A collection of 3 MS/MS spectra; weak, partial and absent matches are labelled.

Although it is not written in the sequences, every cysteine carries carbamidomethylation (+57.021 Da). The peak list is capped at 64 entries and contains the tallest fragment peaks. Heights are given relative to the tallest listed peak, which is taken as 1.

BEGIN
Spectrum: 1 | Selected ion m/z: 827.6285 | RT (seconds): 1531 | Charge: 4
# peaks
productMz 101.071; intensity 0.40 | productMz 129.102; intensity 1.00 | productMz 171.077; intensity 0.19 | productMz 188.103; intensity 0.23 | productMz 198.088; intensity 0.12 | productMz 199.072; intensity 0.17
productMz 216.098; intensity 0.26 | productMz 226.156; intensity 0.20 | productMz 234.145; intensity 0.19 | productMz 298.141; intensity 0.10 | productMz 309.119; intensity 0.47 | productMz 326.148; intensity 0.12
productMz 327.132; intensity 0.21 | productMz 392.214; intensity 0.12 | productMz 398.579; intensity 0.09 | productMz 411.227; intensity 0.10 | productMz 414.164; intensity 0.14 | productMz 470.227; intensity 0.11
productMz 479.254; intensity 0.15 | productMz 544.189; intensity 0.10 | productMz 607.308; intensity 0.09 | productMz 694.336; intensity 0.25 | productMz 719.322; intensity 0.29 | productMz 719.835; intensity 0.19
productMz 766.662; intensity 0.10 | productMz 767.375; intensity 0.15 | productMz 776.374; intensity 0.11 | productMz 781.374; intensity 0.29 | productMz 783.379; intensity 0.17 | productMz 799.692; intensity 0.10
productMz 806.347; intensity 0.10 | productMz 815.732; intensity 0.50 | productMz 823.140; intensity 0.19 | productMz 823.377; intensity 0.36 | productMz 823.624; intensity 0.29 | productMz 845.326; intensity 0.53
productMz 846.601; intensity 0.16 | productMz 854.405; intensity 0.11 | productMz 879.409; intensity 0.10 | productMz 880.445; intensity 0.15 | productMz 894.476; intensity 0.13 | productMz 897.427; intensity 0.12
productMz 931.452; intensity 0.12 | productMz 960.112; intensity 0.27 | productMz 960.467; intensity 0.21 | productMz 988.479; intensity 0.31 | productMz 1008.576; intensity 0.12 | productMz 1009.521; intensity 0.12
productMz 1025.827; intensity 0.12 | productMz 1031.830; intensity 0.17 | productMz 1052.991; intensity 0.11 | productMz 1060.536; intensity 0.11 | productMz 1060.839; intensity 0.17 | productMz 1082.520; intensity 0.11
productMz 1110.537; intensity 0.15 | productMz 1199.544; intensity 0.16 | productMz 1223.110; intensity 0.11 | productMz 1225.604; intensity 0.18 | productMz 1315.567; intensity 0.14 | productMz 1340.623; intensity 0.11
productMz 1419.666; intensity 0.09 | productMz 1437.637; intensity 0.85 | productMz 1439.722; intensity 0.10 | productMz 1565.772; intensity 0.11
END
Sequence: QSQSSTEDPKDEPAELKPDSEDLSSQSSASK
Conf.: 90%
Other possibilities: none
Share of listed intensity explained: 63%
Precursor neutral mass: 3306.485 Da
Residues the ladder does not order: Q1-S2, Q3-D8, P9-D11, P13-L16, P18-L23, S28-A29, S30-K31
Fragment ions:
101.071	a1
129.102	y1-H2O
188.103	a2
198.088	b2-H2O
199.072	b2-NH3
216.098	b2
226.156	int(PK)
234.145	y2
298.141	int(EPA)
326.148	b3-H2O
327.132	b3-NH3
392.214	y4
411.227	int(PAEL)
414.164	b4-NH3
470.227	int(EDPK)
479.254	y5
544.189	int(PDSED)
607.308	y6
694.336	y7
719.322	y14 2+
781.374	y8
783.379	y15 2+
806.347	b15-H2O 2+
815.732	y23 3+
823.140	p-H2O 4+
823.377	p-NH3 4+
823.624	p-NH3 4+ iso1
845.326	b8-H2O
931.452	y18-NH3 2+
988.479	y19 2+
1052.991	y20 2+
1437.637	y14

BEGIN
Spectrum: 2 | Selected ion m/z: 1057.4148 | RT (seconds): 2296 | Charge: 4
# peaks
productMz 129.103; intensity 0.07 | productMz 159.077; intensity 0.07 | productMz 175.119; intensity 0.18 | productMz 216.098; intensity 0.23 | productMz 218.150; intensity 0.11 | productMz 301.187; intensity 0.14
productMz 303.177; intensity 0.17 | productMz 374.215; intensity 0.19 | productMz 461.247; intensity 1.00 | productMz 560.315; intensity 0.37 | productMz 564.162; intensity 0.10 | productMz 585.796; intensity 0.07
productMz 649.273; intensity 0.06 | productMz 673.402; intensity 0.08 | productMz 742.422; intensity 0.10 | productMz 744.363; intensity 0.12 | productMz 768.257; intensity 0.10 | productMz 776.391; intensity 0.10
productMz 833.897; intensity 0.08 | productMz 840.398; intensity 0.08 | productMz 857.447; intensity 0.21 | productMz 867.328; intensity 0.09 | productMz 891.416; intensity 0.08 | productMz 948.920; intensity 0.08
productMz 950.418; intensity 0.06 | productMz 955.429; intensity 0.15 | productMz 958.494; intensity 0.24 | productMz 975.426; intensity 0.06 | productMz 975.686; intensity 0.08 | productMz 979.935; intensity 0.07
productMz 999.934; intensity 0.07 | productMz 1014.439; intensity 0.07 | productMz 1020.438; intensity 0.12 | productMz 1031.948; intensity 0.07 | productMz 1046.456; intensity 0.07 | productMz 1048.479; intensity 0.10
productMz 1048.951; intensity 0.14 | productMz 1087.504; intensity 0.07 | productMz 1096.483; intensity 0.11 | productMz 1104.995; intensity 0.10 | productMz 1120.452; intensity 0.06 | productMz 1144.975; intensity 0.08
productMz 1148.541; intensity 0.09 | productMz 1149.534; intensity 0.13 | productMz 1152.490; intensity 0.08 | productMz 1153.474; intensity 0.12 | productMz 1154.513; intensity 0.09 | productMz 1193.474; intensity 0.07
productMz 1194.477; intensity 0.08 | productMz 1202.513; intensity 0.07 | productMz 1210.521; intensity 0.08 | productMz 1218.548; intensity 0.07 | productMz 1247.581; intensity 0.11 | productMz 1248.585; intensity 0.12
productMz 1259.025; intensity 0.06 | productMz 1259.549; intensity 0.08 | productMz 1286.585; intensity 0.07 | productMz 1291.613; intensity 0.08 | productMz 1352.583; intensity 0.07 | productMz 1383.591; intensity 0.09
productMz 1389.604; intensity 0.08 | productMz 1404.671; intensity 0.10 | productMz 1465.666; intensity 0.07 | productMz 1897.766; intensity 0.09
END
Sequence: TGGIGDSRPPS[Phospho]FHPHAGGGS[Phospho]QENLDNDT[Phospho]ETDS[Phospho]LVSAQR
Conf.: 75%
Other possibilities: TGGIGDS[Phospho]RPPSFHPHAGGGS[Phospho]QENLDNDT[Phospho]ETDS[Phospho]LVSAQR [10%]
Localization is not certain.
Precursor neutral mass: 4225.630 Da
Fragment ions for the first candidate:
159.077	b2
175.119	y1
216.098	b3
303.177	y2
374.215	y3
461.247	y4
560.315	y5
673.402	y6
742.422	y7-H3PO4
744.363	b8
840.398	y7
857.447	y8-H3PO4
955.429	y8
958.494	y9-H3PO4
1031.948	b21-H3PO4 2+
1048.951	y18-H3PO4 2+
1096.483	b22-H3PO4 2+
1193.474	b23-H2O 2+
1259.025	b24 2+
1291.613	b13-H3PO4
1383.591	y12-H3PO4
1389.604	b13

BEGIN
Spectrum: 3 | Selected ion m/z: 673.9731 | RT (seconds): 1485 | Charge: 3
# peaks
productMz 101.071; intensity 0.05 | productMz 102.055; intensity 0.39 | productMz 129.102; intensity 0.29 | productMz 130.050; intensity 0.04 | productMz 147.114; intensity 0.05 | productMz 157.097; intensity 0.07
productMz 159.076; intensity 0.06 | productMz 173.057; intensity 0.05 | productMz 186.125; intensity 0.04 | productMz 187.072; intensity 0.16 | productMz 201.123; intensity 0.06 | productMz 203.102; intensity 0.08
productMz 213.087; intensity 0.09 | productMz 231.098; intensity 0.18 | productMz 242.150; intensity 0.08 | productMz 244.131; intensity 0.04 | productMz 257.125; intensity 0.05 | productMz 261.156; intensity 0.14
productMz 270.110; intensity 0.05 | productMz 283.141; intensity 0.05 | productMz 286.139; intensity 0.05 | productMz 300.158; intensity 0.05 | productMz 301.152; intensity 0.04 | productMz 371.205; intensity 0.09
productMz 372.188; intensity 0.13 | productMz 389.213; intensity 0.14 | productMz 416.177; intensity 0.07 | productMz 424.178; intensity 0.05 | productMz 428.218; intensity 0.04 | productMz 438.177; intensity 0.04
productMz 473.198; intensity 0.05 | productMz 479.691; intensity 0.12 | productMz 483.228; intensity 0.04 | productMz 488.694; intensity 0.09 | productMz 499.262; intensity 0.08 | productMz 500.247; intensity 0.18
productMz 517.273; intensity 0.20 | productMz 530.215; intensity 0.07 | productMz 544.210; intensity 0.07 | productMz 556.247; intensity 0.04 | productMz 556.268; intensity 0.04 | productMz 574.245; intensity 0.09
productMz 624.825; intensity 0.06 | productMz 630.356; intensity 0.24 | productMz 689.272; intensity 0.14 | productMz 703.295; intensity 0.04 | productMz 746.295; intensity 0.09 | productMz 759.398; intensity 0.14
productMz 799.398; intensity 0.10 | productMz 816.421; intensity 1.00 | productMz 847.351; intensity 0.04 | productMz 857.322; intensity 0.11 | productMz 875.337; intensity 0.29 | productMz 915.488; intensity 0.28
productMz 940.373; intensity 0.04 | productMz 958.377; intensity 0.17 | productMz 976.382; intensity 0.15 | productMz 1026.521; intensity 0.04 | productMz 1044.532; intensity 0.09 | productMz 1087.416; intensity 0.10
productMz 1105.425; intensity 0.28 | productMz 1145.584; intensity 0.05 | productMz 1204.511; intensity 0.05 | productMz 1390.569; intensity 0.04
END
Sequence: DGKDGTDGETEVGEIQQNK
Conf.: 99%
Other possibilities: none
Share of listed intensity explained: 92%
Precursor neutral mass: 2018.897 Da
Residues the ladder does not order: D1-G2
Fragment ions:
101.071	Q immonium
102.055	E immonium
129.102	y1-H2O
147.114	y1
157.097	int(VG)
159.076	int(GT)
173.057	b2
186.125	int(GK)
187.072	int(GE)
203.102	int(ET-CO)
213.087	int(ET-H2O)
231.098	int(ET)
242.150	int(IQ)
244.131	y2-NH3
257.125	int(QQ)
261.156	y2
283.141	b3-H2O
286.139	int(EVG)
300.158	int(GEI)
301.152	b3
371.205	y3-H2O
372.188	y3-NH3
389.213	y3
416.177	b4
438.177	b9 2+
473.198	b5
479.691	b10-H2O 2+
488.694	b10 2+
499.262	y4-H2O
500.247	y4-NH3
517.273	y4
544.210	b11-H2O 2+
574.245	b6
630.356	y5
689.272	b7
746.295	b8
759.398	y6
799.398	y7-NH3
816.421	y7
857.322	b9-H2O
875.337	b9
915.488	y8
958.377	b10-H2O
976.382	b10
1026.521	y9-H2O
1044.532	y9
1087.416	b11-H2O
1105.425	b11
1145.584	y10
1204.511	b12
1390.569	b14

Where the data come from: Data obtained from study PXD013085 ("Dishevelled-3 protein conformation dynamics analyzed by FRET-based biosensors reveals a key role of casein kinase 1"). The biological source of the sample is Homo sapiens. Proteolysis: trypsin. Frag. method: HCD.